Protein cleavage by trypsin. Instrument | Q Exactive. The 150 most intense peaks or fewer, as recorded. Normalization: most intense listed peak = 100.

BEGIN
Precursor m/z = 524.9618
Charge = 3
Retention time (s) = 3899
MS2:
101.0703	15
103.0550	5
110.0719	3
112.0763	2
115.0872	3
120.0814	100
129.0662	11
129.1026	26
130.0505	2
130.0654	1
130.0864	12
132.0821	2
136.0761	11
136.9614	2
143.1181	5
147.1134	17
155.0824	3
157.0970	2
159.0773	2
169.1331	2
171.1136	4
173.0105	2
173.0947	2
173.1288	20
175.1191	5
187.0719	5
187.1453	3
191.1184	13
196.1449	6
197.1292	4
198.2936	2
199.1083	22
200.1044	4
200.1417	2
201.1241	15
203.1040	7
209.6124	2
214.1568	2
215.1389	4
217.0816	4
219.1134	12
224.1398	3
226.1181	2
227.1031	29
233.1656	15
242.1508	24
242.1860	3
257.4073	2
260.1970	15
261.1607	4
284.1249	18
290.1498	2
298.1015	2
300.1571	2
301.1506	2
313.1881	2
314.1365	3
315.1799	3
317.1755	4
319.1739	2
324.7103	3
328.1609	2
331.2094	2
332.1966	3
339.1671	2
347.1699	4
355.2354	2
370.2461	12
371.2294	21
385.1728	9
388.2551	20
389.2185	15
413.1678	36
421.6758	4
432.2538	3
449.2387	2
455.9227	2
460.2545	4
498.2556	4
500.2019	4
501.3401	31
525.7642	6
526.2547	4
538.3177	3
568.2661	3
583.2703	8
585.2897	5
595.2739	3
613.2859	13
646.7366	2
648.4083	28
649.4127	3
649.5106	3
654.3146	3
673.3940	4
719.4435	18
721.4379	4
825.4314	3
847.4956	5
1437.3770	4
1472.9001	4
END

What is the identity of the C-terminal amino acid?
That is lysine (K).

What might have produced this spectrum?
LSPEGEIGAAFIQLK - 99%

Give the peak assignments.
101.0703: imm. Q
120.0814: imm. F
129.0662: internal GA
129.1026: y1-H2O
130.0864: y1-NH3
143.1181: internal IG-CO
147.1134: y1
159.0773: internal EG-CO
171.1136: internal IG
173.1288: a2
187.0719: internal EG
191.1184: internal AF-CO
199.1083: internal PE-CO
200.1044: internal GAA
201.1241: b2
214.1568: internal IQ-CO
219.1134: internal AF
227.1031: internal PE
233.1656: internal FI-CO
242.1508: internal IQ
242.1860: y2-H2O
260.1970: y2
261.1607: internal FI
284.1249: internal PEG
290.1498: internal AAF
300.1571: internal GEI
313.1881: internal IGAA
314.1365: internal SPE
324.7103: y5++
332.1966: internal AFI
347.1699: internal GAAF
355.2354: internal IQL
370.2461: y3-H2O
371.2294: y3-NH3
388.2551: y3
389.2185: internal FIQ
413.1678: internal PEGE
460.2545: internal AFIQ
501.3401: y4
526.2547: internal PEGEI
583.2703: internal PEGEIG
585.2897: a6
595.2739: b6-H2O
613.2859: b6
648.4083: y5
649.4127: y5 M+1
719.4435: y6
847.4956: y8

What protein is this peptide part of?
Uncharacterized protein (HMPREF9195_01478, A0AA87NQQ0, Treponema medium), residues 455 to 469.

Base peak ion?
For m/z 120.0814, the assignment is imm. F: the immonium ion of phenylalanine.